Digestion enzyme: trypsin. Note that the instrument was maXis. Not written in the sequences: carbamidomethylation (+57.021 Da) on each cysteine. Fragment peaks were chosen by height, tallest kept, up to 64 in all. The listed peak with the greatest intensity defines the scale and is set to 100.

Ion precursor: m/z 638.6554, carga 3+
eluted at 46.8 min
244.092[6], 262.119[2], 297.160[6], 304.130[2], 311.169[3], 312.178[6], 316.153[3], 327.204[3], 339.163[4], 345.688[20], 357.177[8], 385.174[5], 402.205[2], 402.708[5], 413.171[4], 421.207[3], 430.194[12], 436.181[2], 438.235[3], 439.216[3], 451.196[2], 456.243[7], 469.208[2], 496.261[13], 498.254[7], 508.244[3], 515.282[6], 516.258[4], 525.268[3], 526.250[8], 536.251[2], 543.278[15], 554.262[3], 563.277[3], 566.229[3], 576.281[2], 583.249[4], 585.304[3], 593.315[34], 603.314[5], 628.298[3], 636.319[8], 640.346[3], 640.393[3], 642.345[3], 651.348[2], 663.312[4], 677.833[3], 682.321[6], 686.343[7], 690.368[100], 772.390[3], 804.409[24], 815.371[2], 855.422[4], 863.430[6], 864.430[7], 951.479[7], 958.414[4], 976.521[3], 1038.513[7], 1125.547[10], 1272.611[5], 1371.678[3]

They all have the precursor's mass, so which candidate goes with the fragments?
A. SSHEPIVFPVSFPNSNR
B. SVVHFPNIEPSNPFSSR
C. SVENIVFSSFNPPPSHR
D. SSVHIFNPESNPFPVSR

Option C: SVENIVFSSFNPPPSHR. Matched b and y ions stand at 0 for A, 4 for B, 20 for C and 0 for D.

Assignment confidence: 99%
Marked peaks:
244.092	internal EN
262.119	internal FN
297.160	y5²⁺
312.178	y2
316.153	b3
327.204	internal NIV
339.163	internal ENI-H2O
345.688	y6²⁺
357.177	internal ENI
402.708	y7²⁺
413.171	b4-NH3
421.207	internal VFSS
430.194	b4
436.181	internal SSFN
456.243	internal VENI
469.208	internal FSSF
496.261	y4
515.282	a5
516.258	internal PPPSH
525.268	b5-H2O
526.250	b5-NH3
543.278	b5
563.277	y10²⁺
593.315	y5
628.298	y11-NH3²⁺
642.345	b6
677.833	y12-NH3²⁺
686.343	y12²⁺
690.368	y6
772.390	b7-NH3
804.409	y7
855.422	y15-H2O²⁺
864.430	y15²⁺
951.479	y8
1038.513	y9
1125.547	y10
1272.611	y11
1371.678	y12